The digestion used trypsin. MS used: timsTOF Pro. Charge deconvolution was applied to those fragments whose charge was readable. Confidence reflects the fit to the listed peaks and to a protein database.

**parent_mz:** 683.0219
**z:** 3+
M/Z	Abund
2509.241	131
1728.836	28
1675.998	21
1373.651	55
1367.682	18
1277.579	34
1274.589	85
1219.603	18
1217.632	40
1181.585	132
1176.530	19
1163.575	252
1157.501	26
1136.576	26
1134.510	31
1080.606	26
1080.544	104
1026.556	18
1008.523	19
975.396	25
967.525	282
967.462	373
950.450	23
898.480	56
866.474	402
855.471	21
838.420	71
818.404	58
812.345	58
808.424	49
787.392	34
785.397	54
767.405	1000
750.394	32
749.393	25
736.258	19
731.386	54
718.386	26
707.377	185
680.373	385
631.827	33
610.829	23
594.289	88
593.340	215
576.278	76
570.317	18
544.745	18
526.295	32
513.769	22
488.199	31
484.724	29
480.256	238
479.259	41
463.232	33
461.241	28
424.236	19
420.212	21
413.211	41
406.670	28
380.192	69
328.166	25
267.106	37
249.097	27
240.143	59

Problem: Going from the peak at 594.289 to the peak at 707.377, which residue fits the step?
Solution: gap=113.088; residue=leucine or isoleucine (L/I); residue mass=113.084

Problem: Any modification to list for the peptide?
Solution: None to report.

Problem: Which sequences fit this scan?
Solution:
- EHIVDLEMLTVSSIGTFR: 0.99

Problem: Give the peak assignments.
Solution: 767.405 (y7); 866.474 (y8); 680.373 (y6); 967.462 (b8); 967.525 (y9); 1163.575 (b10-H2O); 480.256 (y4); 593.340 (y5); 707.377 (b6); 1181.585 (b10); 1080.544 (b9); 594.289 (b5); 576.278 (b5-H2O); 380.192 (b3); 818.404 (b7-H2O); 479.259 (b4); 267.106 (b2); 463.232 (y4-NH3); 631.827 (b11-H2O 2+); 249.097 (b2-H2O); 1080.606 (y10); 718.386 (y13-H2O 2+); 749.393 (y7-H2O); 1367.682 (b12)

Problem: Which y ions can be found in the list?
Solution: y4, y5, y6, y7, y8, y9 and y10.

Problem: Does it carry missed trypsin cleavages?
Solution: No.

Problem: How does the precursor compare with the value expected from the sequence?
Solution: Computed m/z 683.0225, giving -0.8 ppm error.